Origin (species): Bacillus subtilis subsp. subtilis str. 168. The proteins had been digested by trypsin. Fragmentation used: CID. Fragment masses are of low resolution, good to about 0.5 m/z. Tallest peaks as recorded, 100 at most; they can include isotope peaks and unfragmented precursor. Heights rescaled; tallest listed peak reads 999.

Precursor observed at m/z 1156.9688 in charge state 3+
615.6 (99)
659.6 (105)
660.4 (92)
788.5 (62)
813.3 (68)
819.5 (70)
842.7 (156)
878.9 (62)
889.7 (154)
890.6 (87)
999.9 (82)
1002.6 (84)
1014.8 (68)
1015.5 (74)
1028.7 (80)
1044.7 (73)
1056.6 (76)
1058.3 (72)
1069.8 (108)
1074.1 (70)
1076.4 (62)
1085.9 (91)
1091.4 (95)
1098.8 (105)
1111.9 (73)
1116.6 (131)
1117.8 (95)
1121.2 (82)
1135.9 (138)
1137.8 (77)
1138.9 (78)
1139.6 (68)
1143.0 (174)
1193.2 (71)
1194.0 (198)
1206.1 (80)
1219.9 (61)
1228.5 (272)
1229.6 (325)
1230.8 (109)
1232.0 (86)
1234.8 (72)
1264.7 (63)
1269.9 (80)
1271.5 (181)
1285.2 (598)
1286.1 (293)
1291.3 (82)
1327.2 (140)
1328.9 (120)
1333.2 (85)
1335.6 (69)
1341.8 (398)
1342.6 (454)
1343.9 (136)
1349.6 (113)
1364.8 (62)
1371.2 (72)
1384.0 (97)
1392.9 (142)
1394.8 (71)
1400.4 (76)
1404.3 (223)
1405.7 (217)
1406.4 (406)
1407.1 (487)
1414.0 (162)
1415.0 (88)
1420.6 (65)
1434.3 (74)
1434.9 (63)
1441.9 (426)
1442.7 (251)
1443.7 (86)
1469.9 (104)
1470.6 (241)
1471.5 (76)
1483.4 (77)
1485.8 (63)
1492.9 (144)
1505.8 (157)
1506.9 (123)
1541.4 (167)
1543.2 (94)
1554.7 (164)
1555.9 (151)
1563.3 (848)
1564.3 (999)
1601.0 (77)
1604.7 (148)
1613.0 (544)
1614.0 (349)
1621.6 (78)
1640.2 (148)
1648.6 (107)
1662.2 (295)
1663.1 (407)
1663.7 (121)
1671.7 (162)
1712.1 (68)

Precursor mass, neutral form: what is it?
First m/z − 1.00728, then × 3: 3467.885 Da.

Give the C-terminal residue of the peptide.
Lysine, written K.

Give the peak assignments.
659.6 y7, 788.5 y8, 999.9 y20++, 1002.6 b8, 1116.6 b9, 1229.6 b10, 615.6 b10++, 1470.6 b13, 842.7 b15++, 1228.5 b23++, 1405.7 b26++, 1469.9 b28++, 1563.3 b30++, 1662.2 b32++, 1342.6 y13 or b11, 1414.0 y14 or b12, 1230.8 b10 isotope, 1471.5 b13 isotope

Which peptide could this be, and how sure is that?
IRETYPELNIIAGNVATAEATRALIEAGADVVK, fairly confident, 90%